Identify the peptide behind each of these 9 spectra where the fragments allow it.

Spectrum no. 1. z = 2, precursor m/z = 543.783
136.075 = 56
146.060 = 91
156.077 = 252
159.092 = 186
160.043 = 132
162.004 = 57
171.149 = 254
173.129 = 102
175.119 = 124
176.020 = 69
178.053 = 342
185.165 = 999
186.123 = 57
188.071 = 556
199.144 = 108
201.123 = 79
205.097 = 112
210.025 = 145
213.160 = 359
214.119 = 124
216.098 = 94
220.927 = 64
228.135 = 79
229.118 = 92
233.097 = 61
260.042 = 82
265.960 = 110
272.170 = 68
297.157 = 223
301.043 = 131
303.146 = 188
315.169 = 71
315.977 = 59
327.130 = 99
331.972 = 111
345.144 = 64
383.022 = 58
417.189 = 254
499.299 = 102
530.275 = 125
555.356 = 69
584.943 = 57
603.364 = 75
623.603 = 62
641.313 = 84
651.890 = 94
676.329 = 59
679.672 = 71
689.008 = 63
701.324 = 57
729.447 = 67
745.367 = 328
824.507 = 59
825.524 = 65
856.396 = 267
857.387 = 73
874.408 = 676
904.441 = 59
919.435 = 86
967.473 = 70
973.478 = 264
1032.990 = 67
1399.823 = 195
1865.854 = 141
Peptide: IVESQINFH
Certainty: 99%
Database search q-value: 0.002
Explained peaks:
  156.077 y1+
  185.165 a2+
  201.123 internal VE-CO
  213.160 b2+
  216.098 internal SQ
  228.135 internal IN
  229.118 internal VE
  303.146 y2+
  327.130 internal ESQ-H2O
  345.144 internal ESQ
  417.189 y3+
  530.275 y4+
  641.313 y5-NH3+
  745.367 y6+
  856.396 y7-H2O+
  857.387 y7-NH3+
  874.408 y7+
  973.478 y8+

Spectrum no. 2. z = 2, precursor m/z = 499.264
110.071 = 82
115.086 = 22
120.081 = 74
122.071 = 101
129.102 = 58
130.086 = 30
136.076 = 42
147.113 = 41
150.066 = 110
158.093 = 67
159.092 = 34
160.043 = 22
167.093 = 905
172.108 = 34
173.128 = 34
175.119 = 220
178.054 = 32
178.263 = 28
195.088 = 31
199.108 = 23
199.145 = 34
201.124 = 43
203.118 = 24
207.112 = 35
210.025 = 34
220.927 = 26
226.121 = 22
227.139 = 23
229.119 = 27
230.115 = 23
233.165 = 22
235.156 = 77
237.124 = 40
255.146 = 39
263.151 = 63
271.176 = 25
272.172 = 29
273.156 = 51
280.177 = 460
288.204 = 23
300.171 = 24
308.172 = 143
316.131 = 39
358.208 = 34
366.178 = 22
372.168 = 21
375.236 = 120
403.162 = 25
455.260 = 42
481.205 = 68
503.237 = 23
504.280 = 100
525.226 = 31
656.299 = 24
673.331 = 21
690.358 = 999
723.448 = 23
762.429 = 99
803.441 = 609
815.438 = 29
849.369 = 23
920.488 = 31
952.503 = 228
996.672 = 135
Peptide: [Carbamidomethyl]-HIWESLR
Certainty: 65%
Alternative assignments: H[Carbamidomethyl]IWESLR - 25%
Positional isomers that this scan does not fully resolve.
Explained peaks, assuming the first:
  110.071 H immonium
  158.093 y1-NH3+
  159.092 W immonium
  167.093 a1+
  173.128 internal SL-CO
  175.119 y1+
  195.088 b1+
  201.124 internal SL
  271.176 y2-NH3+
  280.177 a2+
  288.204 y2+
  300.171 internal IW
  308.172 b2+
  316.131 internal WE
  358.208 y3-NH3+
  375.236 y3+
  403.162 internal WES
  504.280 y4+
  673.331 y5-NH3+
  690.358 y5+
  803.441 y6+

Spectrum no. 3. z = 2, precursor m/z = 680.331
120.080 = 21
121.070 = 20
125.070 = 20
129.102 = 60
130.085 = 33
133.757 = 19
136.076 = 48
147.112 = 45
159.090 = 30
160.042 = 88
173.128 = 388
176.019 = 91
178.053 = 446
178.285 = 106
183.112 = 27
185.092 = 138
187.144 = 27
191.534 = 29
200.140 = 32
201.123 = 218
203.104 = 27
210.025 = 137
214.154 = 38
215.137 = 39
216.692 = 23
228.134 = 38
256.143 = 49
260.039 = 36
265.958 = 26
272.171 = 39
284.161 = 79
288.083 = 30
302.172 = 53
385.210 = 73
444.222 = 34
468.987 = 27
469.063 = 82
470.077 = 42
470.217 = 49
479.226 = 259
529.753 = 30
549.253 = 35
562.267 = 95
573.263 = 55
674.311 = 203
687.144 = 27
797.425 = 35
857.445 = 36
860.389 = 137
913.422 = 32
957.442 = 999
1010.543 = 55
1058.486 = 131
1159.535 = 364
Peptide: TVTTPWTED[Carbamidomethyl]PR
Certainty: 65%
Alternative assignments: TVTTPWTE[Carbamidomethyl]DPR - 5%
Positional isomers that this scan does not fully resolve.
Explained peaks, assuming the first:
  159.090 W immonium
  173.128 a2+
  183.112 b2-H2O+
  185.092 internal TT-H2O
  201.123 b2+
  203.104 internal TT
  272.171 y2+
  284.161 b3-H2O+
  302.172 b3+
  385.210 b4-H2O+
  444.222 y3+
  470.217 y7-H2O++
  479.226 y7++
  529.753 y8++
  573.263 y4+
  674.311 y5+
  860.389 y6+
  957.442 y7+
  1058.486 y8+
  1159.535 y9+

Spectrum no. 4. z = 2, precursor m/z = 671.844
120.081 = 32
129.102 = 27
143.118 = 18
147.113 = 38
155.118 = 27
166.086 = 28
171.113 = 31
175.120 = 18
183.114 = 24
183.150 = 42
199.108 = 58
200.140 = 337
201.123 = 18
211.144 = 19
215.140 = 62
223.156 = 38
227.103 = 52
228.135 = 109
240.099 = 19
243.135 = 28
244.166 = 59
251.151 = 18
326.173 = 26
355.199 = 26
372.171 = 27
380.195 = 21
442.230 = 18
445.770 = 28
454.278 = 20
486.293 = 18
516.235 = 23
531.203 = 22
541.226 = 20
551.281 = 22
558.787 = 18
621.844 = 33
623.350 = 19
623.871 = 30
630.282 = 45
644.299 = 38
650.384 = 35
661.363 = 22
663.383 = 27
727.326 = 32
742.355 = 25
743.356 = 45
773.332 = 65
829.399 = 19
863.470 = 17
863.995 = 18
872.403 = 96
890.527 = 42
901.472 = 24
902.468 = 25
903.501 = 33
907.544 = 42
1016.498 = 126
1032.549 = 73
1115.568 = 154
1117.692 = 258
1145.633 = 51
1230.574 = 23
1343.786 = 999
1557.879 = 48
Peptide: [Carbamidomethyl]-GLVDFMHLEPK
Certainty: 70%
Explained peaks:
  120.081 F immonium
  129.102 y1-H2O+
  147.113 y1+
  200.140 a2+
  228.135 b2+
  244.166 y2+
  355.199 y3-H2O+
  380.195 internal HLE
  442.230 b4+
  486.293 y4+
  531.203 internal DFMH
  623.350 y5+
  901.472 y7+
  902.468 y7+ isotope
  1016.498 y8+
  1115.568 y9+

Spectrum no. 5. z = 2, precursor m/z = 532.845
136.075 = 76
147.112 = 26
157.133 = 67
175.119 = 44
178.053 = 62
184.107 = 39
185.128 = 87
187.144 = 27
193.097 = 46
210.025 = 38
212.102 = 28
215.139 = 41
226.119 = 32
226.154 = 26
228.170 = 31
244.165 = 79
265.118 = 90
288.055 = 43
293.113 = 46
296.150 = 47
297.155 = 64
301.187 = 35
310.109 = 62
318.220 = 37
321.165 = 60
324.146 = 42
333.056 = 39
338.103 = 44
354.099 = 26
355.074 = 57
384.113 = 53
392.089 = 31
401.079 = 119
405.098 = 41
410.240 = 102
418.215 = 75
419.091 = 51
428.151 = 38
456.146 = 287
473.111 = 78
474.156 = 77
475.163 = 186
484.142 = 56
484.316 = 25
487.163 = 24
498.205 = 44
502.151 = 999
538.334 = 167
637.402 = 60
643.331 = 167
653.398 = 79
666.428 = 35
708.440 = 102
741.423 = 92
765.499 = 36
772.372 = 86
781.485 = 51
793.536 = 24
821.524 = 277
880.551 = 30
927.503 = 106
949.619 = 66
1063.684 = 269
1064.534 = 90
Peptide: ALVKPQAIKP
Certainty: 99%
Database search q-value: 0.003
Explained peaks:
  157.133 a2+
  185.128 b2+
  226.154 y2-H2O+
  244.165 y2+
  637.402 b6+
  653.398 y6+
  708.440 b7+
  781.485 y7+
  821.524 b8+
  949.619 b9+

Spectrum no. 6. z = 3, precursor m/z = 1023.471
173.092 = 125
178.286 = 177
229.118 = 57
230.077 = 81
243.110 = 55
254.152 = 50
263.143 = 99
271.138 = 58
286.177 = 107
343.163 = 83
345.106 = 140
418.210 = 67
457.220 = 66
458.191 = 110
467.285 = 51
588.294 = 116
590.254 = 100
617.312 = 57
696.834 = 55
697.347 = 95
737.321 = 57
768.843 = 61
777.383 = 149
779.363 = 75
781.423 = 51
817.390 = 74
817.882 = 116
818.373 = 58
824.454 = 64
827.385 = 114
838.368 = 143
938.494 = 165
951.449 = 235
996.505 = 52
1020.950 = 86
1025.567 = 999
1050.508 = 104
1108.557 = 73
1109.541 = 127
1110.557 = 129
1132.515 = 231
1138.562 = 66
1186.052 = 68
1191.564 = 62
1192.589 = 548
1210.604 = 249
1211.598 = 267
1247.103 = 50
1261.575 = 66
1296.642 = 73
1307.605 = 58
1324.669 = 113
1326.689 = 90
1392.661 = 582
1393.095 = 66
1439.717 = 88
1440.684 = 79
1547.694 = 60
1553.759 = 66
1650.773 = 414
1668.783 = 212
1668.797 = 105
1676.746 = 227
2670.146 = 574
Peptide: TALLGNEEEAPEAAEEPGTSVLTFGDENR plus a sodium ion in place of a proton (+21.982 Da), site not determined
Certainty: 40%
Explained peaks:
  173.092 b2+
  286.177 b3+
  343.163 internal PGTS
  418.210 y3+
  590.254 y5+
  696.834 y13++
  737.321 y6+
  838.368 y7+
  951.449 y8+
  1020.950 y19++
  1050.508 y9+
  1392.661 y13+
  1547.694 b15+
  1650.773 y15+
  1676.746 b16+
  2670.146 y25+

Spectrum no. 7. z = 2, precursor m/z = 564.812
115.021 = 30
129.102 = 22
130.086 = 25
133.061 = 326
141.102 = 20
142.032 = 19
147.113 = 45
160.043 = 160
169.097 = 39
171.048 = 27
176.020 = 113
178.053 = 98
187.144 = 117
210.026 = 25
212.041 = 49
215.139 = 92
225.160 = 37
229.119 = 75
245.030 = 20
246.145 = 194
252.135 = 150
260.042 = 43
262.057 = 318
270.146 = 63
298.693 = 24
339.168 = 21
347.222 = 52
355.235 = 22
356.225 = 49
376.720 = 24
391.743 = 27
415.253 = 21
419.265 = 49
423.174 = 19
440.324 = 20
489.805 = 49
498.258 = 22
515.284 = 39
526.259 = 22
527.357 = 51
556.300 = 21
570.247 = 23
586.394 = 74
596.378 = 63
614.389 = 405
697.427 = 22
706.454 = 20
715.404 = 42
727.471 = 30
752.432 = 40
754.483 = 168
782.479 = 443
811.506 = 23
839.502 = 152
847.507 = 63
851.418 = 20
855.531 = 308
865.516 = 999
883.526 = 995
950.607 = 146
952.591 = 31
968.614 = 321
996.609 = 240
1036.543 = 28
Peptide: [Carbamidomethyl]-NGGHFVISIK
Certainty: 20%
Alternative assignments: NGGH[Carbamidomethyl]FVISIK - 15%
Positional isomers that this scan does not fully resolve.
Explained peaks, assuming the first:
  129.102 y1-H2O+
  130.086 y1-NH3+
  147.113 y1+
  347.222 y3+
  423.174 b4+
  556.300 precursor-NH3++
  570.247 b5+
  706.454 y6+
  851.418 b8-H2O+

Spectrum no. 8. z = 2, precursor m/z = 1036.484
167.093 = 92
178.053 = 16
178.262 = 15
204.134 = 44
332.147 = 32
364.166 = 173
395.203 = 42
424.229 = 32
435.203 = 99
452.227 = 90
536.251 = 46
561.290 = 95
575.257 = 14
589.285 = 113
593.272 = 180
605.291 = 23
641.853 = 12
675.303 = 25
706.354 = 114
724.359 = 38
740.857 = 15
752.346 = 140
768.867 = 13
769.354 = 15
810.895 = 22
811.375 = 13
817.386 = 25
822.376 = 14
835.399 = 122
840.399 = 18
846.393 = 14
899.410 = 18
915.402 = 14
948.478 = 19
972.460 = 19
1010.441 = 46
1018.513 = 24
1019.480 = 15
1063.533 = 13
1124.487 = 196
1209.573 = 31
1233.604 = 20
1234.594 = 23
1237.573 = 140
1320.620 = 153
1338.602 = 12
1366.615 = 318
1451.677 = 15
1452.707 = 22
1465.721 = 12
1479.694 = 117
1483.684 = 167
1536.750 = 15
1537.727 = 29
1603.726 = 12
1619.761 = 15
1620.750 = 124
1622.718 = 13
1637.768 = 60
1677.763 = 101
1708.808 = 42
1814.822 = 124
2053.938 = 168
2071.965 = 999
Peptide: [Carbamidomethyl]-TGVHHYSGNNIELGTAC[Carbamidomethyl]GK
Certainty: 35%
Alternative assignments: TGVHH[Carbamidomethyl]YSGNNIELGTAC[Carbamidomethyl]GK - 20%; TGVH[Carbamidomethyl]HYSGNNIELGTAC[Carbamidomethyl]GK - 20%
Positional isomers that this scan does not fully resolve.
Explained peaks, assuming the first:
  204.134 y2+
  364.166 y3+
  424.229 a4+
  435.203 y4+
  452.227 b4+
  536.251 y5+
  561.290 a5+
  575.257 y6-H2O+
  589.285 b5+
  593.272 y6+
  675.303 b12-NH3++
  706.354 y7+
  752.346 b6+
  768.867 b14++
  817.386 y8-H2O+
  835.399 y8+
  846.393 b16-NH3++
  948.478 y9+
  1010.441 b9+
  1124.487 b10+
  1209.573 a11+
  1233.604 y12+
  1237.573 b11+
  1320.620 y13+
  1366.615 b12+
  1479.694 b13+
  1483.684 y14+
  1603.726 y15-NH3+
  1619.761 b15-H2O+
  1620.750 y15+
  1637.768 b15+
  1708.808 b16+
  2071.965 precursor+

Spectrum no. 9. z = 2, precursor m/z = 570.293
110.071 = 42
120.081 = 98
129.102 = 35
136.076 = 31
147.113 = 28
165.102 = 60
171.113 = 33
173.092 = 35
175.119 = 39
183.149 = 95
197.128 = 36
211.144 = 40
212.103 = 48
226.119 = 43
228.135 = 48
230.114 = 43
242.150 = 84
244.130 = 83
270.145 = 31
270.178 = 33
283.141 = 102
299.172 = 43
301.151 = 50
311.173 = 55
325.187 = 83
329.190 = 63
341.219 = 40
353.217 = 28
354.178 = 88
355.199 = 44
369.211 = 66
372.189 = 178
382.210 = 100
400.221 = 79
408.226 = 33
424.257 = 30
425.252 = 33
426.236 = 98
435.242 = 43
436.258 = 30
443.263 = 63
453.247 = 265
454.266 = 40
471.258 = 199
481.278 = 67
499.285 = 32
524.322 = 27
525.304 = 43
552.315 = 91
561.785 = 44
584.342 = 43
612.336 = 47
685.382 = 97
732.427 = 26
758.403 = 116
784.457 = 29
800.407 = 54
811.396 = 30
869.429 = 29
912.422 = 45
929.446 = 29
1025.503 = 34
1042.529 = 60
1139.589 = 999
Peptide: PLEDEARPGR
Certainty: 90%
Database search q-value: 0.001
Explained peaks:
  175.119 y1+
  183.149 a2+
  211.144 b2+
  329.190 y3+
  561.785 precursor-NH3++
  685.382 y6+
  800.407 y7+
  811.396 b7+
  912.422 y8-NH3+
  929.446 y8+
  1025.503 y9-NH3+
  1042.529 y9+
  1139.589 precursor+

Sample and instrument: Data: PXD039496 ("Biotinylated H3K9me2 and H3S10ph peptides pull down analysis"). Organism(s): Mus musculus. Cleaved with trypsin. Spectra were acquired on Orbitrap Fusion Lumos. Charge deconvolution was applied to those fragments whose charge was readable.